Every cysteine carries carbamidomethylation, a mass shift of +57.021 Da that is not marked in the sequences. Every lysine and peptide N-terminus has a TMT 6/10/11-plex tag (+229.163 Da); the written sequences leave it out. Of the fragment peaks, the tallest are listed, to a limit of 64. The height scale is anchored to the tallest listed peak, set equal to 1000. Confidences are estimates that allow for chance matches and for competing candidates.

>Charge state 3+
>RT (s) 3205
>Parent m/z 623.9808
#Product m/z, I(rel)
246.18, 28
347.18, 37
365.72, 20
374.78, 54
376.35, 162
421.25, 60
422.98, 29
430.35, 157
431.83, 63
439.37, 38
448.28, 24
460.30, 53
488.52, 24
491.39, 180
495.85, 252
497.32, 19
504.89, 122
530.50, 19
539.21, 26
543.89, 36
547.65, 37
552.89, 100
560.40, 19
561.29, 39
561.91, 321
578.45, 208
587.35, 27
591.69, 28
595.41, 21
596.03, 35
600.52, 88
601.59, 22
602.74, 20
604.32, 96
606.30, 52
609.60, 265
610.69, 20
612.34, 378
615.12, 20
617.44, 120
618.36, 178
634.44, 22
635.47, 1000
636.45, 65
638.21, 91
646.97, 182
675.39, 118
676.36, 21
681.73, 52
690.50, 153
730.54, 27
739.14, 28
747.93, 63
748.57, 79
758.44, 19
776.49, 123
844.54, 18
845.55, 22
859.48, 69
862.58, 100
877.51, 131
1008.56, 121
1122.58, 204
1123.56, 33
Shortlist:
1. DDSGATTMNIGSDK (0.99)
Mods: only the fixed ones | Formula: C70[13C]8H130N18[15N]2O30S | Calculated mass: 1868.9192 Da | Protein: Coiled-coil domain-containing protein 43 (CCDC43, Q96MW1) | Protein positions: 149-162 | Organism: Homo sapiens | Precursor neutral mass: 1868.921 Da | Order not shown by the fragments: D1-D2, S3-G4
Assigned peaks: 376.35 [y1], 491.39 [y2], 578.45 [y3], 635.47 [y4], 748.57 [y5], 374.78 [y5^2], 862.58 [y6], 431.83 [y6^2], 460.30 [b2], 604.32 [b4], 675.39 [b5], 776.49 [b6], 877.51 [b7], 439.37 [b7^2], 1008.56 [b8], 504.89 [b8^2], 1122.58 [b9], 561.91 [b9^2], 646.97 [b11^2], 690.50 [b12^2], 747.93 [b13^2], 617.44 [y4-18], 730.54 [y5-18], 845.55 [y6-17], 859.48 [b7-18], 430.35 [b7-18^2], 495.85 [b8-18^2], 552.89 [b9-18^2], 609.60 [b10-18^2], 636.45 [y4+i], 676.36 [b5+i], 1123.56 [b9+i]

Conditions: Organism(s): Homo sapiens. The study develops small-molecule molecular glues that reprogram the CRL4-CRBN E3 ligase to degrade the Treg transcription factor Helios. Global proteomics in Jurkat cells treated with DMSO (triplicate) or 1 µM of compound ALV1 or ALV2 for 4 hours assesses degradation selectivity, with all conditions multiplexed in one TMT 11-plex pool analysed as 24 fractions. Recorded for this sample: run type: fraction series; strain: Jurkat; material: cells; health: T-cell acute lymphoblastic leukemia cell line; time: 4 hours; tmt channels: vehicle (DMSO) x3, ALV1 1 µM, ALV2 1 µM; fraction: 20. The protease here was trypsin. Recorded with CID fragmentation (instrument: Orbitrap Fusion Lumos). Fragments were measured at unit resolution, so match them within 0.5 m/z.